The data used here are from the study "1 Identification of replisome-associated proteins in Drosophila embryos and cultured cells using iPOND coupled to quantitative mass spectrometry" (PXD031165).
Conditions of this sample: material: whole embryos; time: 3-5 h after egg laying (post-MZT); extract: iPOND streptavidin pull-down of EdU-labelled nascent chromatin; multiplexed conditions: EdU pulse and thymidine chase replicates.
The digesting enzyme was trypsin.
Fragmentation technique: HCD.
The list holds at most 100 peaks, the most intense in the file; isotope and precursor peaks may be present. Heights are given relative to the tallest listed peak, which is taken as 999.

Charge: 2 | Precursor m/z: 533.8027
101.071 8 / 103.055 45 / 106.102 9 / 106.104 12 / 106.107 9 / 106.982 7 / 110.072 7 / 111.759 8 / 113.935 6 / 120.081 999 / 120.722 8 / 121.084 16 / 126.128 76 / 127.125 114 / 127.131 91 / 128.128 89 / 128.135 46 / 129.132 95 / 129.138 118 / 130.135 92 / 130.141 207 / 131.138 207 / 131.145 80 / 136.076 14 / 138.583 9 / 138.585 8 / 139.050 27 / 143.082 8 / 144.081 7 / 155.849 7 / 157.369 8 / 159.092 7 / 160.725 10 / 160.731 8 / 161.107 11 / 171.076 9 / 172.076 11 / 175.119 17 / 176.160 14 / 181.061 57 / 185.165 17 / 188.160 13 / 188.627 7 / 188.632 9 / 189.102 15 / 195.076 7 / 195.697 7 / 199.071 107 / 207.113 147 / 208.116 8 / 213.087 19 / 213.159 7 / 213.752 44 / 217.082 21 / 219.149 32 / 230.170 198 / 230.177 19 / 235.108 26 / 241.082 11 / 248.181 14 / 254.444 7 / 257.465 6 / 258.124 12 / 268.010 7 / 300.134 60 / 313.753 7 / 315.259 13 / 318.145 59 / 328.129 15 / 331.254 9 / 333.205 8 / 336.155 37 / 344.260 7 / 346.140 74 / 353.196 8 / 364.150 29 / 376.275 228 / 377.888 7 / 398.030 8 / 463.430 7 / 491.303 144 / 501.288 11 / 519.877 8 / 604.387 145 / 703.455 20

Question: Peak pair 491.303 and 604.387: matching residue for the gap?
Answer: The two peaks differ by 113.084; this matches leucine or isoleucine (L/I), residue mass 113.084.

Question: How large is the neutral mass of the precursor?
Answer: 1065.591 Da, obtained as 2 × (m/z − 1.00728).

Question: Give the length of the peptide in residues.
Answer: Residue count: 7.

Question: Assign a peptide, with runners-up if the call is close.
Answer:
1. [+42.0106]-SSFVLDK[+229.1629] (firm, 99%)

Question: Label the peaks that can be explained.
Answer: 120.081 -> F immonium, 376.275 -> y1, 130.141 -> reporter ion, 131.138 -> reporter ion, 230.170 -> cleaved tag, 207.113 -> internal-SF-CO, 604.387 -> y3, 491.303 -> y2, 129.138 -> reporter ion, 127.125 -> reporter ion, 199.071 -> b2-H2O, 129.132 -> reporter ion, 130.135 -> reporter ion, 127.131 -> reporter ion, 128.128 -> reporter ion, 131.145 -> reporter ion, 126.128 -> reporter ion, 346.140 -> b3-H2O, 128.135 -> reporter ion, 336.155 -> a3, 364.150 -> b3, 235.108 -> internal-SF, 217.082 -> b2, 703.455 -> y4, 185.165 -> internal-VL-CO, 121.084 -> F immonium M+1, 208.116 -> internal-SF-CO M+1, 213.159 -> internal-VL